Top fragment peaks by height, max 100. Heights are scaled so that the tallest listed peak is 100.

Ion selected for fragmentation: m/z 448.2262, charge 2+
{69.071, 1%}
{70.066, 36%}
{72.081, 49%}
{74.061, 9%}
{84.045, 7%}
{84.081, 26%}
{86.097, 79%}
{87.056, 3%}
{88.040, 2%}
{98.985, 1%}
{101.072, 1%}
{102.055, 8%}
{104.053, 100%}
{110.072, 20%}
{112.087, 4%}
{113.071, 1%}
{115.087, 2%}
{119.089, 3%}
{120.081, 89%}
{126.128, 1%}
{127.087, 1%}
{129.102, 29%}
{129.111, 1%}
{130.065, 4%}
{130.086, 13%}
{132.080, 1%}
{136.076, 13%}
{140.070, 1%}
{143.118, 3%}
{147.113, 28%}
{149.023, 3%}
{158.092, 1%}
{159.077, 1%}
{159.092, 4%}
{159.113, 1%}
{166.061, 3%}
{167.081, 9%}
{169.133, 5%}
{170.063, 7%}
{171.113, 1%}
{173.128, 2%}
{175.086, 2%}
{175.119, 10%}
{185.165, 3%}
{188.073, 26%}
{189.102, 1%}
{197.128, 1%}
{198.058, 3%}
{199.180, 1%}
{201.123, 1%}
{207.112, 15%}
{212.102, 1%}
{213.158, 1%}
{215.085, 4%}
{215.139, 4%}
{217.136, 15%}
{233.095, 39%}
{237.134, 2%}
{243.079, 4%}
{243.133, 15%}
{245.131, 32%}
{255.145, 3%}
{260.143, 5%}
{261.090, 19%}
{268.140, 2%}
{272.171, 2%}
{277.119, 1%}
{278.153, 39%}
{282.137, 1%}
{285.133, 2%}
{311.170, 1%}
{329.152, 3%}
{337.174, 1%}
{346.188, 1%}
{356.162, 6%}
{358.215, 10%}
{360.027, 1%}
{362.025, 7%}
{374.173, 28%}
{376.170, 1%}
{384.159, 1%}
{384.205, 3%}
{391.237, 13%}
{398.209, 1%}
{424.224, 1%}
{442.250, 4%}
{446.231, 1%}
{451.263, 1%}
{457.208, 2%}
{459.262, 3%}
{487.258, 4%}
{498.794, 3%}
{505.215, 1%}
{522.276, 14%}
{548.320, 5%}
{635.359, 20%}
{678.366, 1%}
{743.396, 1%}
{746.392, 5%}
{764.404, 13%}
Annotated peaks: y1 147.113; y2 278.153; y3 391.237; y4 522.276; y5 635.359; y6 764.404; b2 261.090; b3 374.173; b4 505.215; y1-H2O 129.102; y1-NH3 130.086; y2-H2O 260.143; y6-H2O 746.392; b2-H2O 243.079; b3-H2O 356.162; a2 233.095; EL-CO internal 215.139; LM-CO internal 217.136; EL internal 243.133; LM internal 245.131; LMI internal 358.215; MIM internal 376.170; ELMI internal 487.258; Imm-E-H2O 84.045; Imm-K-NH3 84.081; Imm-L/I 86.097; Imm-E 102.055; Imm-M 104.053
Best match: MELMIMK
Posterior probability: 99%
PTMs: none
Molecular formula: C38H70N8O10S3
Monoisotopic mass: 894.4377 Da
Mass error: +0.2 ppm
Intensity explained: 59%
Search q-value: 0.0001
Protein: coproporphyrinogen oxidase (AaeL_AAEL013389, A0A1S4FZ83)
Position in protein: 75-81
Taxon: Aedes aegypti
Neutral mass: 894.438 Da
Order not shown by the fragments: none

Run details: Species listed for the study: Aedes aegypti and Dengue virus. The protein sample was treated with trypsin for digestion.